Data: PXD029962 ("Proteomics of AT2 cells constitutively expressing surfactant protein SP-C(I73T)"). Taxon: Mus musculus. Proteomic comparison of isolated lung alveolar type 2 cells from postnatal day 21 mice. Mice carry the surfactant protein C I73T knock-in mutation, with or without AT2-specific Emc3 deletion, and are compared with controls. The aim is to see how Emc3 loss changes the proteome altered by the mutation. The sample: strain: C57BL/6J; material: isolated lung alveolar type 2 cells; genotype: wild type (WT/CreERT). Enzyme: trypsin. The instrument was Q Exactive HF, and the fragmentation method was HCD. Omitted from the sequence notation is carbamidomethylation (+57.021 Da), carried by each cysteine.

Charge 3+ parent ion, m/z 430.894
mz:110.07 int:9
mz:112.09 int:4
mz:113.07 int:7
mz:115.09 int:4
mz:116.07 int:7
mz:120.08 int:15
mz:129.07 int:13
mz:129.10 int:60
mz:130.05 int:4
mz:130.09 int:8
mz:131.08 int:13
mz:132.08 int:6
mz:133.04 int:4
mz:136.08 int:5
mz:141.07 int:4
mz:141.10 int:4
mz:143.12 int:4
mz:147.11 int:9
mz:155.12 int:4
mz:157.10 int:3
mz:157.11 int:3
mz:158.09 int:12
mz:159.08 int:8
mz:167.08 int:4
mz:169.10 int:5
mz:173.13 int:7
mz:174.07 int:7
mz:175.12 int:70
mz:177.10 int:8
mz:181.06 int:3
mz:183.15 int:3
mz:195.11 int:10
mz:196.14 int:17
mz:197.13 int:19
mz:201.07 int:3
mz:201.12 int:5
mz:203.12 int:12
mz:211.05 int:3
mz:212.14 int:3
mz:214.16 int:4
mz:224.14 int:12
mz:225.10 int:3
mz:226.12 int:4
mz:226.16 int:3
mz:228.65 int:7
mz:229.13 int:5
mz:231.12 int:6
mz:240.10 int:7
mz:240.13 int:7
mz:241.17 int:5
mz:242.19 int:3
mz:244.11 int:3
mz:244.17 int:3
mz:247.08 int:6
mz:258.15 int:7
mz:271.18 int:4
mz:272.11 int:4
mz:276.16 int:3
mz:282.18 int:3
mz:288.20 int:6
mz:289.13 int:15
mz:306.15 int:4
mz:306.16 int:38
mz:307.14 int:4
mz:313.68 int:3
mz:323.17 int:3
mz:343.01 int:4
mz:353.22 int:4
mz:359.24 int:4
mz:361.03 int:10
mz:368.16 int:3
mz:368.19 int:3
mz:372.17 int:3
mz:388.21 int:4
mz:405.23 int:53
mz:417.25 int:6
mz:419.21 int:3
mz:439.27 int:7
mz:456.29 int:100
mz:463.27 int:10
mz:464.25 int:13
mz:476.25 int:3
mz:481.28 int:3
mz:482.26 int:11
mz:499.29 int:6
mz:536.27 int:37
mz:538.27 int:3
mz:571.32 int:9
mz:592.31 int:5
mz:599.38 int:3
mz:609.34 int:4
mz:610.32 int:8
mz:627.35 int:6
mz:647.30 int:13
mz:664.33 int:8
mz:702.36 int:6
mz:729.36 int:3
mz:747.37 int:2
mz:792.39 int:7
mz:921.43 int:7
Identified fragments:
* 175.12 = y1 +R
* 306.16 = y2 +M
* 405.23 = y3 +V
* 536.27 = y4 +M
* 664.33 = y5 +Q
* 792.39 = y6 +Q
* 921.43 = y7 +E
* 499.29 = b4
* 627.35 = b5 +Q
* 157.11 = y1-H2O
* 158.09 = y1-NH3
* 289.13 = y2-NH3
* 388.21 = y3-NH3
* 647.30 = y5-NH3
* 224.14 = b2-H2O
* 353.22 = b3-NH3
* 481.28 = b4-H2O
* 482.26 = b4-NH3
* 609.34 = b5-H2O
* 610.32 = b5-NH3
* 214.16 = a2
* 112.09 = immonium R-NH3
Best hit: QLKEQQMVMR, probability 0.99
Modifications: none
Intensity explained: 35%
Bond coverage: 7 of 9
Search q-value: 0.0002